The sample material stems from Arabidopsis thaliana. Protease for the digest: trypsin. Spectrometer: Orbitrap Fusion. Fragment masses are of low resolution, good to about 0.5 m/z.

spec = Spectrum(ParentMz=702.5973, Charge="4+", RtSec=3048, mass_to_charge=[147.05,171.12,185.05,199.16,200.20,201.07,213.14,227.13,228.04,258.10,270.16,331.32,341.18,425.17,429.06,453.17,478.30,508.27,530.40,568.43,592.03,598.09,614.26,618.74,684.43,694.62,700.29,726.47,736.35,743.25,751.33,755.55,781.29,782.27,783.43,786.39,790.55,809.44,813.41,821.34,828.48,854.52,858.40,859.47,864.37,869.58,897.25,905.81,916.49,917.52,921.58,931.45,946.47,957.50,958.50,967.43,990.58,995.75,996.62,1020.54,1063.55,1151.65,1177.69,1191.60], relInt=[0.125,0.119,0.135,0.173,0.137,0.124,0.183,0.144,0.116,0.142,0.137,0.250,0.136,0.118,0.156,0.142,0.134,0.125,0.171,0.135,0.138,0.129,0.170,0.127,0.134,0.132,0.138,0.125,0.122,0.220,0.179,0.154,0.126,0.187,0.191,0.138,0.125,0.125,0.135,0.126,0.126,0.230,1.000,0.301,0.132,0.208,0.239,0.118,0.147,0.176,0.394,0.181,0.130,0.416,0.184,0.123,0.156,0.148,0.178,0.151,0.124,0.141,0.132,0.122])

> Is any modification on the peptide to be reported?
Yes. Reportable: carbamidomethylation on C10.

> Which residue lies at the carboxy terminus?
Lysine, i.e. K.

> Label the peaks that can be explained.
y1 +K (147.05), y4 +FIT (508.27), y6 +DQ (751.33), y7 +L (864.37), y8 +G (921.58), y9 +V (1020.54), y10 +M (1151.65), b4^2+ (258.10), b5 +V (614.26), b6 +E (743.25), b7 +D (858.40), b8 +V (957.50), b12-18^2+ (684.43), b7 M+1 (859.47), b8 M+1 (958.50)

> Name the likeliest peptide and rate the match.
{"RQETVEDVPC[Carbamidomethyl]GNTVAMVGLDQFITK": "very high"}

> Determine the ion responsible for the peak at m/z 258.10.
The annotation at m/z 258.10 is b4^2+, which stands for the first 4 residues (RQET), charge 2+.

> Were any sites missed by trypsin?
n = 1; after R1.

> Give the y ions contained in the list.
y1, y4, y6, y7, y8, y9 and y10.